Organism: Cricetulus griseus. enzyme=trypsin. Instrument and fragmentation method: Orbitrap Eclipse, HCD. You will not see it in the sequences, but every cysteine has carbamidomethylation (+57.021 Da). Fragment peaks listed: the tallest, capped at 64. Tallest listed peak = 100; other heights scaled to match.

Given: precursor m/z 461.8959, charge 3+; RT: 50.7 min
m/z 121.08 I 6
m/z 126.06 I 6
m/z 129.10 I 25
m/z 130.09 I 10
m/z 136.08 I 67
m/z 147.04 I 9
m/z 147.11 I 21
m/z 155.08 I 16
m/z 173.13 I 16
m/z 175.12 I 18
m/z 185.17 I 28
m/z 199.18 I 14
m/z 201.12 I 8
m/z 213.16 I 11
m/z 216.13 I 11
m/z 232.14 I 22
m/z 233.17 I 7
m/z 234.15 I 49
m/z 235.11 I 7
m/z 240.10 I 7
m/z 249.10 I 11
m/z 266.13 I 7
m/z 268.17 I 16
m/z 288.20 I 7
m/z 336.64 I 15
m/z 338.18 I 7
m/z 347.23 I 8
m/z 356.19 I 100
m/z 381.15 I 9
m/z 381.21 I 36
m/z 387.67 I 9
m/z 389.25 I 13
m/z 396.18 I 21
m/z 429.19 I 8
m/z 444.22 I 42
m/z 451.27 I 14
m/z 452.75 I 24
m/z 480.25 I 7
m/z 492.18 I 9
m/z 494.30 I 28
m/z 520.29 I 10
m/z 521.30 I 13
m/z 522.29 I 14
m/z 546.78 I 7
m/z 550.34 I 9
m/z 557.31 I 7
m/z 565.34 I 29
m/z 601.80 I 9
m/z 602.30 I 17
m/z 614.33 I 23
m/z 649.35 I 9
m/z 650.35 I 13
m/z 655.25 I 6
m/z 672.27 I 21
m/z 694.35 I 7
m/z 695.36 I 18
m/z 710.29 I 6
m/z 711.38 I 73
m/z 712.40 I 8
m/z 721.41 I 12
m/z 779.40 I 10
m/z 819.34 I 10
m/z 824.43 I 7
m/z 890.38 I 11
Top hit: YQHQDFALFSK (prob. 99%)
PTMs: none
Molecular formula: C65H90N16O18
Calculated monoisotopic mass: 1382.6619 Da
Share of listed intensity explained: 36%
Bonds covered: 8 of 10
Precursor neutral mass: 1382.666 Da
Residues the ladder does not order: Y1-Q2, Q4-D5
Labelled peaks:
| m/z | ion |
|---|---|
| 129.10 | y1-H2O |
| 130.09 | y1-NH3 |
| 136.08 | immonium Y |
| 147.11 | y1 |
| 216.13 | y2-H2O |
| 234.15 | y2 |
| 336.64 | b5(2+) |
| 381.15 | int HQD |
| 381.21 | y3 |
| 429.19 | b3 |
| 494.30 | y4 |
| 546.78 | y9(2+) |
| 565.34 | y5 |
| 601.80 | y10-H2O(2+) |
| 602.30 | y10-NH3(2+) |
| 655.25 | b5-NH3 |
| 672.27 | b5 |
| 712.40 | y6 |
| 819.34 | b6 |
| 890.38 | b7 |
Apparently also in the isolation window: VIPGLPDGR, charge 2, m/z 462.27; its peaks: y1 175.12, b2 213.16, y2 232.14, y4 444.22, y5 557.31, y6 614.33, y7 711.38